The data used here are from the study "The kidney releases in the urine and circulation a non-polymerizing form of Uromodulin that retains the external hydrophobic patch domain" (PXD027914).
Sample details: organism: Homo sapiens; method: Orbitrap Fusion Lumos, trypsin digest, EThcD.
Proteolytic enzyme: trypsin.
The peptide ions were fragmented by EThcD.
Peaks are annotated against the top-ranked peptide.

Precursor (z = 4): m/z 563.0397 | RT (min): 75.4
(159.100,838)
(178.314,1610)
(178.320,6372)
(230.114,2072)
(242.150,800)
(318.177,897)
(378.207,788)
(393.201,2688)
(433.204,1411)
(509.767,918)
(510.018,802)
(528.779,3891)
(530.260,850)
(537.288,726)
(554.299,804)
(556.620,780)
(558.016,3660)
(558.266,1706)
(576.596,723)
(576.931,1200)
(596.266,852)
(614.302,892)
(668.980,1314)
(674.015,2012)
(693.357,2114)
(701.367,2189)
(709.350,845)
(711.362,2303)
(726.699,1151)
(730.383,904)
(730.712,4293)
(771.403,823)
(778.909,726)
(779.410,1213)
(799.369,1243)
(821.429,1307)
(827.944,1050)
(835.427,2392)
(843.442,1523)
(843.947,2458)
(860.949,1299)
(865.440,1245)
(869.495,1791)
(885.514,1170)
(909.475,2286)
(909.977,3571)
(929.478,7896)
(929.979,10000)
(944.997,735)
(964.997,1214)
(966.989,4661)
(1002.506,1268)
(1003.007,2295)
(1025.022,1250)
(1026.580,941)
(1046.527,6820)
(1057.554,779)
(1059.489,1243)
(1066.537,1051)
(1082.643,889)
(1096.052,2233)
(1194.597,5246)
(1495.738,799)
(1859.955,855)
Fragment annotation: 701.367 [y12^2] | 779.410 [y14^2 +GV] | 674.015 [y18^3] | 159.100 [z1 +R] | 393.201 [z3 +AY] | 530.260 [z4 +H] | 378.207 [z6^2 +KP] | 528.779 [z9^2 +GPF] | 693.357 [z12^2 +TVE] | 771.403 [z14^2 +GV] | 827.944 [z15^2 +I] | 909.475 [z16^2 +Y] | 966.989 [z17^2 +D] | 1002.506 [z18^2 +A] | 1066.537 [z19^2 +Q] | 711.362 [z19^3] | 230.114 [b2 +TQ] | 318.177 [c3 +TQA] | 433.204 [c4 +D] | 596.266 [c5 +Y] | 709.350 [c6 +I] | 865.440 [c8 +GV] | 1194.597 [c11 +TVE] | 1495.738 [c14 +GPF] | 860.949 [c16^2 +KP] | 929.478 [c17^2 +H] | 964.997 [c18^2 +A] | 1046.527 [c19^2 +Y] | 1057.554 [z9+H] | 909.977 [z16^2 iso1] | 929.979 [c17^2 iso1] | 1003.007 [z18^2 iso1]
What it could be:
#1 TQADYIGVTVEGPFKPHAYR, probability 99%
PTMs: none | Chemical formula: C103H153N27O30 | Precursor mass error: +0.9 ppm | Explained intensity: 61% | Bonds covered: 13 of 19 | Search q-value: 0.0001 | Neutral mass: 2248.130 Da | Order not fixed by the main ion series: G7-V8, T9-E11, G12-F14, K15-P16